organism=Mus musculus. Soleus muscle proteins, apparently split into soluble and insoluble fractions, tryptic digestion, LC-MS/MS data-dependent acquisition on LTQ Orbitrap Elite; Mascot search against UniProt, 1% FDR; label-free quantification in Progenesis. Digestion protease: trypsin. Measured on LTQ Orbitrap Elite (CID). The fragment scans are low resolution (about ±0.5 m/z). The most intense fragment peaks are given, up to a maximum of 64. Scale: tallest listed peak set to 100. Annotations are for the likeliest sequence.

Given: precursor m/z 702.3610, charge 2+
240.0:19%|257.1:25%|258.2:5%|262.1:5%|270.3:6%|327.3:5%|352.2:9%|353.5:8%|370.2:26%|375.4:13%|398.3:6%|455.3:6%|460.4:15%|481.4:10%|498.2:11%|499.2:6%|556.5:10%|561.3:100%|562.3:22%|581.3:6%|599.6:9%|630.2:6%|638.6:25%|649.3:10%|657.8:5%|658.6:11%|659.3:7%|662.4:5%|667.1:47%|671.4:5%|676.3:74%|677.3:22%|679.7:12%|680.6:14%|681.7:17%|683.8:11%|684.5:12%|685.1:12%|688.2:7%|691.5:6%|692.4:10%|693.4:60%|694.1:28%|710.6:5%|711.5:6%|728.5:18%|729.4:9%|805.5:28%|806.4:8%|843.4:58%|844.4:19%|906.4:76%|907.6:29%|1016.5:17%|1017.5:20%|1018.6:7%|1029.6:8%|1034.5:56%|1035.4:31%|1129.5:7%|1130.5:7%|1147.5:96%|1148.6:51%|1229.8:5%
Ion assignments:
262.1,y2 +SR
375.4,y3 +L
561.3,y5 +GE
667.1,y11^2+
843.4,b7
1029.6,b9 +GE
1229.8,b11 +LS
1016.5,y9-NH3
1129.5,y10-NH3
657.8,y11-H2O^2+
240.0,b2-H2O
481.4,b4-H2O
711.5,b6-H2O
693.4,prec-H2O^2+
562.3,y5 13C
844.4,b7 13C
1130.5,y10-NH3 13C
Sequences that fit: {"AK(cm)LQTENGELSR": "75%"}